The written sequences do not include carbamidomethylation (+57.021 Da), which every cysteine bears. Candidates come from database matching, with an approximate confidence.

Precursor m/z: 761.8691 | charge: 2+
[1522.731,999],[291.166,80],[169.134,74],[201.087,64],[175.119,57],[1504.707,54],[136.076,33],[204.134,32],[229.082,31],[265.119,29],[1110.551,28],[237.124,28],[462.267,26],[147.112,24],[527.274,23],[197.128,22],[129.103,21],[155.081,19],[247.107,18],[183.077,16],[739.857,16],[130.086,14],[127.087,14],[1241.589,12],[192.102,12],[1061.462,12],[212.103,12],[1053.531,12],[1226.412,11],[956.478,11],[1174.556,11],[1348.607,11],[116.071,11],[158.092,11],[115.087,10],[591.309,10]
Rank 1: YTMGPPREELSSR (very likely, 90%)
Chemical formula: C64H103N19O22S
Theoretical neutral mass: 1521.7246 Da
Precursor error: -0.6 ppm
Cleavages seen: 5 of 12
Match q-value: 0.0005
Neutral mass: 1521.724 Da
Explained peaks: 136.08 = Y immonium; 158.09 = y(1)-NH3; 175.12 = y(1); 237.12 = a(2); 247.11 = b(2)-H2O; 265.12 = b(2); 462.27 = y(4); 527.27 = y(9)-NH3 2+; 591.31 = y(5); 956.48 = y(8)-NH3; 1053.53 = y(9)-NH3; 1110.55 = y(10)-NH3; 1174.56 = b(10); 1241.59 = y(11)-NH3; 1522.73 = precursor

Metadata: Origin (species): Mus musculus. Testis lysates immunoprecipitated with anti-ASZ1 or rabbit IgG on Protein A agarose; SDS elution, SP3 trypsin digestion; C18 PepMap 35-min gradient; Q Exactive HF-X, top-10 HCD DDA. Digestion: trypsin. Charge deconvolution was applied to those fragments whose charge was readable.